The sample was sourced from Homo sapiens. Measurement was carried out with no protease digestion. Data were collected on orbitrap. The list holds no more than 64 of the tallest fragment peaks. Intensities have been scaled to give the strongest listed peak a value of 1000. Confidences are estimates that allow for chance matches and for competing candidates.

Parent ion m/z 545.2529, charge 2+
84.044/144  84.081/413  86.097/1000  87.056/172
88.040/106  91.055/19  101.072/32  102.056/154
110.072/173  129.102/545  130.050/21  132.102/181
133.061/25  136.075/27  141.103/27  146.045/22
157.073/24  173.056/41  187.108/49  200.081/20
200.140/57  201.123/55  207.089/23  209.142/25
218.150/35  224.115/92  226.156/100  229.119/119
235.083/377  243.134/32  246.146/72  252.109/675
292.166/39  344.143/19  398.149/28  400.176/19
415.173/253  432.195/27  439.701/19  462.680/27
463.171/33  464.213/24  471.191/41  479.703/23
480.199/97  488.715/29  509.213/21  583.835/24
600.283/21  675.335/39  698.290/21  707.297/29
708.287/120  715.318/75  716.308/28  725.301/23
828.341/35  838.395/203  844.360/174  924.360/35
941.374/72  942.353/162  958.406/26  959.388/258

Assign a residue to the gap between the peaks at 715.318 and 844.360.
Gap: 129.042 | Match: glutamate (E) | Residue mass: 129.043

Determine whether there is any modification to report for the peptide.
No.

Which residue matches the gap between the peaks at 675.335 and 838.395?
The peaks are 163.060 apart, matching tyrosine (Y) with residue mass 163.063.

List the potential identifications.
NHYKGDENI
Probability: 0.99
Next best: nothing close

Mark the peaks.
mz,ion
84.044,E-H2O immonium
84.081,K-NH3 immonium
86.097,L/I immonium
87.056,a1
88.040,D immonium
102.056,E immonium
110.072,H immonium
132.102,y1
136.075,Y immonium
173.056,internal-GD
224.115,a2
229.119,y2-NH3
235.083,b2-NH3
246.146,y2
252.109,b2
292.166,internal-YK
398.149,b3-NH3
415.173,b3
464.213,internal-YKGD
471.191,b8-NH3^2
479.703,b8^2
600.283,b5
675.335,y6
698.290,b6-NH3
715.318,b6
838.395,y7
844.360,b7
941.374,b8-NH3
958.406,b8

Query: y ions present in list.
y1, y2, y6 and y7.

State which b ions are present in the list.
b2, b3, b5, b6, b7 and b8.